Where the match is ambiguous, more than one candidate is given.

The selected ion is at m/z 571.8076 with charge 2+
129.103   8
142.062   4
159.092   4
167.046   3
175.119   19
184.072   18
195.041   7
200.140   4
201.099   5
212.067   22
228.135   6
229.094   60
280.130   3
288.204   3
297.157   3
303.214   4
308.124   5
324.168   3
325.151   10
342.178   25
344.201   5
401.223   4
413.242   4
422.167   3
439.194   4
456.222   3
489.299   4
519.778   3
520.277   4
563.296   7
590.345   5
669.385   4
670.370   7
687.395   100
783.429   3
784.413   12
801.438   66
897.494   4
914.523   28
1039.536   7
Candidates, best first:
1. NNLNPTWKR (99%)
Chemical formula: C50H79N17O14; Monoisotopic mass: 1141.5992 Da; Error: +1.2 ppm; Intensity explained: 85%; Backbone bonds with an ion: 7 of 8; Protein: Copine-1 (CPNE1, Q99829); Position in protein: 183-191; Organism: Homo sapiens; Measured neutral mass: 1141.601 Da; Residues the ladder does not order: none
What each peak is:
y1: 175.119
y2: 303.214
y3: 489.299
y4: 590.345
y5: 687.395
y5^2: 344.201
y6: 801.438
y6^2: 401.223
y7: 914.523
b2: 229.094
b3: 342.178
b4: 456.222
y5-18: 669.385
y5-17: 670.370
y6-18: 783.429
y6-17: 784.413
y7-17: 897.494
b2-17: 212.067
b3-18: 324.168
b3-17: 325.151
b4-17: 439.194
a2: 201.099
precursor-17^2: 563.296
NL-28 internal: 200.140
NL internal: 228.135
imm(W): 159.092

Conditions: In terms of species, the sample is from Homo sapiens. Sample conditions: material: cell line; strain: PEO1. The protease used was trypsin. The technique used to fragment the peptides was HCD.